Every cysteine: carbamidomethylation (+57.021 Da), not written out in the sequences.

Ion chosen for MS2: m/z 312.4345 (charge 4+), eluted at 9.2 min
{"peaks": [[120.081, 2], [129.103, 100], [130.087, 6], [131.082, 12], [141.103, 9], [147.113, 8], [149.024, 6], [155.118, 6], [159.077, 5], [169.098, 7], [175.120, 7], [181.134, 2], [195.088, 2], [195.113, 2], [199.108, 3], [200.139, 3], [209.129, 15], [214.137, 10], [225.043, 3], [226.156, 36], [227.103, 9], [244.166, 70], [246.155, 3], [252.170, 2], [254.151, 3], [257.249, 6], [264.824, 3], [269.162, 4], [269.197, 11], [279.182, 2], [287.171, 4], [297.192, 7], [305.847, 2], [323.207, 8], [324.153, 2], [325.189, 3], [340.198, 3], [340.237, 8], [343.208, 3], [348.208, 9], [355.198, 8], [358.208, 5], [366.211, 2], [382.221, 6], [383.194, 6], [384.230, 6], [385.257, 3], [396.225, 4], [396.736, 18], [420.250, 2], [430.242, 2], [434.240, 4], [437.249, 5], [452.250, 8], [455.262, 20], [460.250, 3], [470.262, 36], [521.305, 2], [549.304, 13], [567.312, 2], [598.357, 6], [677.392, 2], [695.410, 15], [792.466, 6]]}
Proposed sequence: GGGLSLLPPPPGGK
Conf.: very likely
Modified residues: none | Chemical formula: C57H95N15O16 | Error: +0.6 ppm | Intensity explained: 31% | Backbone bonds with an ion: 6 of 13 | Protein match: Adaptin ear-binding coat-associated protein 1 (NECAP1, Q8NC96) | Position in protein: 181-194 | Neutral mass: 1245.709 Da
Matched peaks:
y1: 147.11
y3^2: 131.08
y4: 358.21
y5: 455.26
y7^2: 325.19
b7: 598.36
b8: 695.41
b9: 792.47
y1-H2O: 129.10
y1-NH3: 130.09
y4-H2O: 340.20

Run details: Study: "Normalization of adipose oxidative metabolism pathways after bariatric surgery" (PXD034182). The sample was taken from Homo sapiens. The sample: material: subcutaneous abdominal adipose tissue; clinical group: morbid obesity; time: baseline (at surgery). Proteins were subjected to digestion with trypsin. Precursors were fragmented using HCD; instrument: Q Exactive HF.